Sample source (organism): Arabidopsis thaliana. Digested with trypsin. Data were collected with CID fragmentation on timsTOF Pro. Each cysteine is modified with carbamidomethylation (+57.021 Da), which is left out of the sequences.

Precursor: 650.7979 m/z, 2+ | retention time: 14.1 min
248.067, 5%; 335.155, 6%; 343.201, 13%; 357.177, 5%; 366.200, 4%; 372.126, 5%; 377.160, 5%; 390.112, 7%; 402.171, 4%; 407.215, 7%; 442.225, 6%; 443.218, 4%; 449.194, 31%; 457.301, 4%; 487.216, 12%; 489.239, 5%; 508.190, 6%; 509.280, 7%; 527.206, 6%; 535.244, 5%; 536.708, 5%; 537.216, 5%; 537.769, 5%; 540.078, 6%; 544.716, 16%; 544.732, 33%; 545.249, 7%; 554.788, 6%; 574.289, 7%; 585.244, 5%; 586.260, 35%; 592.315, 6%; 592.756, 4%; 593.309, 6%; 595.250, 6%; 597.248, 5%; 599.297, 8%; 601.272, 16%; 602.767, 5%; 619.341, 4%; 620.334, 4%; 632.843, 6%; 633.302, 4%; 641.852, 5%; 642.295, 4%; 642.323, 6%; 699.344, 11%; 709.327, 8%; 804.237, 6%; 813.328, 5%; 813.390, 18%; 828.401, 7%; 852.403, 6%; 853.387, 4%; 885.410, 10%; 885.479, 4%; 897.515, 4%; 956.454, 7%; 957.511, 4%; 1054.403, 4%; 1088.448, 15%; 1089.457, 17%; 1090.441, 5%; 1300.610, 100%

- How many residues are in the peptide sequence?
  Peptide length = 10 residues.

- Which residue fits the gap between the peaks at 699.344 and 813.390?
  The gap comes to 114.046. The residue that fits is asparagine (N), residue mass 114.043.

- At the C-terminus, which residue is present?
  Arginine (R)

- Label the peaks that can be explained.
  * 335.155 = y2 +CR
* 449.194 = y3 +N
* 586.260 = y4 +H
* 699.344 = y5 +I
* 813.390 = y6 +N
* 487.216 = y7^2+ +C
* 1088.448 = y8 +D
* 544.732 = y8^2+
* 601.272 = y9^2+ +L
* 852.403 = b7
* 592.756 = y9-NH3^2+
* 585.244 = b5-NH3
* 642.295 = p-NH3^2+
* 1300.610 = p
* 390.112 = DCN internal
* 1089.457 = y8 13C

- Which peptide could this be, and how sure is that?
  VLDCNIHNCR (0.99)

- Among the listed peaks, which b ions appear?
  b7.

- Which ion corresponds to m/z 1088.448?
  At m/z 1088.448 the ion is y8, which denotes the last 8 residues (DCNIHNCR), charge 1+.

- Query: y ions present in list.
  y2, y3, y4, y5, y6, y7, y8 and y9.

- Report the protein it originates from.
  NF-X1-type zinc finger protein NFXL2 (NFXL2, Q9FFK8), residues 247 to 256 (other genes whose proteins hold it: 3).